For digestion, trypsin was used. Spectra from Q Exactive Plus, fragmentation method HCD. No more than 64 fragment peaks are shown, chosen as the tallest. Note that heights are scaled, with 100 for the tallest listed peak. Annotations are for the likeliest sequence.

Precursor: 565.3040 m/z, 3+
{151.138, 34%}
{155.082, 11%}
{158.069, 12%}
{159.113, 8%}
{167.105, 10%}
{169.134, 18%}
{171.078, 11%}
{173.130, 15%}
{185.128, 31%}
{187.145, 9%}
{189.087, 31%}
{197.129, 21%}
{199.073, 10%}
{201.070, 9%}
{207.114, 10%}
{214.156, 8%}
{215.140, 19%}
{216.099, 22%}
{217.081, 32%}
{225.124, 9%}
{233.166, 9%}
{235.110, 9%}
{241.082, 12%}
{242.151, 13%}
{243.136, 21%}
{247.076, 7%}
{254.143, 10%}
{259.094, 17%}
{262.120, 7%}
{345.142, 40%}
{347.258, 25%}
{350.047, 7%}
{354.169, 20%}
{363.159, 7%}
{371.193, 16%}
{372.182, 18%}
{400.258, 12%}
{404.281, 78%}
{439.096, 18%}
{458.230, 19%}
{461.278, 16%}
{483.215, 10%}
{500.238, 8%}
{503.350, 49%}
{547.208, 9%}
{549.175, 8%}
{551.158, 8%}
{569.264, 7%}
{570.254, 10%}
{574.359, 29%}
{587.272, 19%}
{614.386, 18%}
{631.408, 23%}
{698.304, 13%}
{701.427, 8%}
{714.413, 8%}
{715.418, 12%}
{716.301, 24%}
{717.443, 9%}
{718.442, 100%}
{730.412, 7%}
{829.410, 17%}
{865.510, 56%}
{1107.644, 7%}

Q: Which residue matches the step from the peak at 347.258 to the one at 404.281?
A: Observed 57.023, residue mass 57.021, matched to glycine (G).

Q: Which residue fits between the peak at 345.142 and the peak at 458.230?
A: Observed 113.088, residue mass 113.084, matched to leucine or isoleucine (L/I).

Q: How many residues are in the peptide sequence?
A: Peptide length = 15 residues.

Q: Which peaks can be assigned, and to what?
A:
mz,ion
151.138,y1+ +K[Label:2H(4)]
347.258,y3+ +PV
404.281,y4+ +G
503.350,y5+ +V
631.408,y6+ +Q
718.442,y7+ +S
865.510,y8+ +F
1107.644,y10+ +EL
217.081,b2+ +SE
345.142,b3+ +Q
458.230,b4+ +L
587.272,b5+ +E
716.301,b6+ +E
829.410,b7+ +L
614.386,y6-NH3+
730.412,y13-H2O++
199.073,b2-H2O+
569.264,b5-H2O+
698.304,b6-H2O+
189.087,a2+
155.082,int. GP
169.134,int. PV-CO
197.129,int. PV
207.114,int. FS-CO
214.156,int. QL-CO
215.140,int. LE-CO
216.099,int. SQ
225.124,int. LE-H2O
235.110,int. FS
241.082,int. EE-H2O
242.151,int. QL
243.136,int. LE
259.094,int. EE
371.193,int. EQL
500.238,int. EQLE

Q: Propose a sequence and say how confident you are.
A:
* SEQLEELFSQVGPVK[Label:2H(4)], probability 0.99

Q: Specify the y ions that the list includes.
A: y1, y3, y4, y5, y6, y7, y8 and y10.

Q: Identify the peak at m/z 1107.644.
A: m/z 1107.644, ion y10+, the last 10 residues (ELFSQVGPVK), charge 1+.

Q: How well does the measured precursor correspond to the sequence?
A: Calculated m/z: 565.3030; error: +1.7 ppm.